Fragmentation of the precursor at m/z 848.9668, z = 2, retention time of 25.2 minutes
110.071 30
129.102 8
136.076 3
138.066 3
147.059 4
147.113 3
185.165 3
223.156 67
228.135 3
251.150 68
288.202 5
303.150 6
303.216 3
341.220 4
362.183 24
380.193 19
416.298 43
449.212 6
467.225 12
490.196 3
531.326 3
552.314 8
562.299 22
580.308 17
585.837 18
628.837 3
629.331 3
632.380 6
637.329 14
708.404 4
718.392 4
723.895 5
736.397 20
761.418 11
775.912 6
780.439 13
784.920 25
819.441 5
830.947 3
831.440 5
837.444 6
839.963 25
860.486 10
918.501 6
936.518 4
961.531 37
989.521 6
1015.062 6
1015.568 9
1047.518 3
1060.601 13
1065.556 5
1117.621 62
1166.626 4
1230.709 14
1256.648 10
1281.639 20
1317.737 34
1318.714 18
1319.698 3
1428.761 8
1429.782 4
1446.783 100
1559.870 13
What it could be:
#1 HIESLGVTVETDLRK - almost certain
PTMs: none | Formula: C73H125N21O25 | Calculated mass: 1695.9155 Da | Matched intensity: 84% | Cleavages seen: 14 of 14 | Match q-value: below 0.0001 | Protein match: Aspartate carbamoyltransferase (pyrB, F0RGI6) | Location: 198-212 | Observed mass: 1695.919 Da | Order not fixed by the main ion series: none
Peak assignments: y13 1446.783; b2 251.150; a2 223.156; y10 1117.621; y3 416.298; y8 961.531; y12 1317.737; imm(H) 110.071; parent-H2O 2+ 839.963; b3-H2O 362.183; b5-H2O 562.299; b7 736.397; b12 1281.639; b3 380.193; b5 580.308; b6 637.329; y11 1230.709; y14 1559.870; y14 2+ 780.439; y9 1060.601; b4 467.225; y6 761.418; y7 860.486; y1-H2O 129.102; y13-H2O 1428.761; a5 552.314; b4-H2O 449.212; y5 632.380; b8 837.444; b14 2+ 775.912; b9-H2O 918.501; b10 1065.556; y13 2+ 723.895; b8-H2O 819.441; a7 708.404; b9 936.518; b7-H2O 718.392; y1 147.113; y4 531.326; y2 303.216

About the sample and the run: Organisms in this study: Cellulophaga lytica and Pseudosulfitobacter pseudonitzschiae. Experimental condition: material: cells from agar colonies; medium: RMAR agar (1.2% agar). The digest was prepared with trypsin. MS/MS on Orbitrap Exploris 480, fragmentation by HCD.